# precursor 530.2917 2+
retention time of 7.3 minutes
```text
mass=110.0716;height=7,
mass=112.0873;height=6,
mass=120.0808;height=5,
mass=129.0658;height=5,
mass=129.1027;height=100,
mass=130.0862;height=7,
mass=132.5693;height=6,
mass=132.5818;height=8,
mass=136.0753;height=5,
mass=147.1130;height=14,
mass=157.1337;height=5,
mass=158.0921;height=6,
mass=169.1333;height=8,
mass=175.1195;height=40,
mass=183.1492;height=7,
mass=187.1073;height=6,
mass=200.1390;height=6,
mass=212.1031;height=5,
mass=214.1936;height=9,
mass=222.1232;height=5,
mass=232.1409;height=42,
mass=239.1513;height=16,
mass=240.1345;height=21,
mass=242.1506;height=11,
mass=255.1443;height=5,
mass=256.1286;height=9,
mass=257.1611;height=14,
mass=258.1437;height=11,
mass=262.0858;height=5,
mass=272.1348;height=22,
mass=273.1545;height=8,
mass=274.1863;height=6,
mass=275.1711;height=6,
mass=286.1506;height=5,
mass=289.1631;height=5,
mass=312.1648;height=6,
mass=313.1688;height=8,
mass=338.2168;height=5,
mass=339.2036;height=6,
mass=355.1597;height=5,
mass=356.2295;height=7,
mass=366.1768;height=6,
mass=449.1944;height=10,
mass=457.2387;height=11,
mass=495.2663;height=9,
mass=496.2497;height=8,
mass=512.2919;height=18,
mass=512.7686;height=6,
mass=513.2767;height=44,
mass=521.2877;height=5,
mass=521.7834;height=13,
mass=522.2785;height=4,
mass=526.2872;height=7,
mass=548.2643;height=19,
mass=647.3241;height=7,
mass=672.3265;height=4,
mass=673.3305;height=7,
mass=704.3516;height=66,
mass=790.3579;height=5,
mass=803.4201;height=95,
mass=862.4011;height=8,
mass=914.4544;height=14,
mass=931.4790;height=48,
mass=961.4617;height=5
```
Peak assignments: 112.0873 (imm R-NH3) | 158.0921 (y1-NH3+) | 175.1195 (y1+) | 239.1513 (b2-H2O+) | 240.1345 (b2-NH3+) | 257.1611 (b2+) | 272.1348 (y2-NH3+) | 289.1631 (y2+) | 338.2168 (b3-H2O+) | 339.2036 (b3-NH3+) | 356.2295 (b3+) | 449.1944 (y3+) | 521.2877 (parent-H2O++) | 548.2643 (y4+) | 647.3241 (y5+) | 704.3516 (y6+) | 803.4201 (y7+) | 914.4544 (y8-NH3+) | 931.4790 (y8+)
Sequence: KQVGVVC(cam)NR
Assignment confidence: high, 99%
Alternative assignments: none
Mods: carbamidomethylation on C7
Calculated monoisotopic mass: 1058.5655 Da
Matched intensity: 46%
Bonds covered: 8 of 8
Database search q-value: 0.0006
Source protein: chitin synthase (chs1, E7F1A0)
Stretches of unproven order: none

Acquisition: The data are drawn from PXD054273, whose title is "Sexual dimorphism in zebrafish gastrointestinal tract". Species sampled: Danio rerio. Digestion: trypsin. MS/MS on Q Exactive HF, fragmentation by HCD.